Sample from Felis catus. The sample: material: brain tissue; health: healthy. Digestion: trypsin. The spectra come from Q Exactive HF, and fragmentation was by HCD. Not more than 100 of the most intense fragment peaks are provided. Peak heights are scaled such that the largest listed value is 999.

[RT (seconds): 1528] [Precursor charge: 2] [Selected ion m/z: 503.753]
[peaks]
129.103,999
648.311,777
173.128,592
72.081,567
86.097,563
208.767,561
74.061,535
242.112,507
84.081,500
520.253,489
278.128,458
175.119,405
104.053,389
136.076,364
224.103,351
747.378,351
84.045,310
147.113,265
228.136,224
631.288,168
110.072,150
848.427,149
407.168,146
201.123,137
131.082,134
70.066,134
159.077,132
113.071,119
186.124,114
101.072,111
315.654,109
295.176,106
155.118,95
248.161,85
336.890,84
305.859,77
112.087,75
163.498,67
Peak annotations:
* 175.119 = y_1
* 278.128 = y_2
* 407.168 = y_3
* 520.253 = y_4
* 648.311 = y_5
* 747.378 = y_6
* 848.427 = y_7
* 159.077 = b_2
* 631.288 = y_5-NH3
* 315.654 = y_5-H2O++
* 242.112 = b_3-H2O
* 131.082 = a_2
* 173.128 = int(TV-CO)
* 201.123 = int(TV)
* 228.136 = int(VQ)
* 72.081 = immonium V
* 74.061 = immonium T
* 84.045 = immonium E-H2O
* 86.097 = immonium L/I
* 101.072 = immonium Q
* 112.087 = immonium R-NH3
Potential peptides: {"GTTVQLECR": 0.99}
Monoisotopic mass: 1005.4913 Da; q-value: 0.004; Species: Felis catus; Precursor neutral mass: 1005.491 Da; Residues the ladder does not order: G1-T2